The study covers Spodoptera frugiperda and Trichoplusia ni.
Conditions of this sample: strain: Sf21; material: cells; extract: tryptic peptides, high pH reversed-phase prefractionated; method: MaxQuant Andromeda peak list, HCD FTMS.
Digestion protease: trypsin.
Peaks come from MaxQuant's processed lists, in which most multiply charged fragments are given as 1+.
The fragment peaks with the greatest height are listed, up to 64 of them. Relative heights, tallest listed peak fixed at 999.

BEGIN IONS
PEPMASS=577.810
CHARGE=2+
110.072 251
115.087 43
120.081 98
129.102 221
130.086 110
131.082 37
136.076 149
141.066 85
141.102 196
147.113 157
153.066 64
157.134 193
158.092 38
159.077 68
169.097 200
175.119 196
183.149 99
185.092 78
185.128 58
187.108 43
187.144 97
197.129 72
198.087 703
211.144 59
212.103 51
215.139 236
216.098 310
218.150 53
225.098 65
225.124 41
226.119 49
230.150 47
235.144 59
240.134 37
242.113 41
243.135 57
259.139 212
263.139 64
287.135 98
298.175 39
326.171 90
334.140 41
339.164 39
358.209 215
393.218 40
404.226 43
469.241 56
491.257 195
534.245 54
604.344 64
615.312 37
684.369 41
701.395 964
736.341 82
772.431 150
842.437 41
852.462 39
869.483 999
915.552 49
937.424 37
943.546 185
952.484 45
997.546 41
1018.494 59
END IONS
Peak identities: y1 at 147.11; y3 at 358.21; y5 at 615.31; y7 at 842.44; b2 at 185.13; y1-H2O at 129.10; y1-NH3 at 130.09; y4-NH3 at 469.24; y8-H2O at 952.48; a2 at 157.13
ID: ALQNLEQPNK
Certainty: very likely, 90%
Mods: none
Formula: C49H83N15O17
Explained intensity: 14%
Order not fixed by the main ion series: A1-L2, N4-L5, E6-Q7, P8-N9